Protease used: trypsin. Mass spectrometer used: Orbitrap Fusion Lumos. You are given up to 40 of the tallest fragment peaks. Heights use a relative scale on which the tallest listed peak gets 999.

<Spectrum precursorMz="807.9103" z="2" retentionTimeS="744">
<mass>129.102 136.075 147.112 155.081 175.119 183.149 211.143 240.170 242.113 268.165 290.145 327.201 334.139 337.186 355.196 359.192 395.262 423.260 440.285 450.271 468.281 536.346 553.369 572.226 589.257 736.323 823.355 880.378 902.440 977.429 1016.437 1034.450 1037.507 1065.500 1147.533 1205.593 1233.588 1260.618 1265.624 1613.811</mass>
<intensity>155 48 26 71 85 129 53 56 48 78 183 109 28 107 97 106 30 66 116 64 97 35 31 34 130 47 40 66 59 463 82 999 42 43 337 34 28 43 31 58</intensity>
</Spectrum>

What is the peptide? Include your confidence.
LSGPILGPGSFPSDDR, 0.99

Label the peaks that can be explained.
1034.450 [y10], 977.429 [y9], 1147.533 [y11], 290.145 [y2], 589.257 [y5], 183.149 [internal PI-CO], 440.285 [a5], 327.201 [a4], 337.186 [b4-H2O], 355.196 [b4], 468.281 [b5], 175.119 [y1], 1016.437 [y10-H2O], 268.165 [internal GPI], 155.081 [internal GP], 880.378 [y8], 450.271 [b5-H2O], 211.143 [internal PI], 242.113 [internal SGP], 736.323 [y6], 1260.618 [y12], 823.355 [y7], 572.226 [y5-NH3]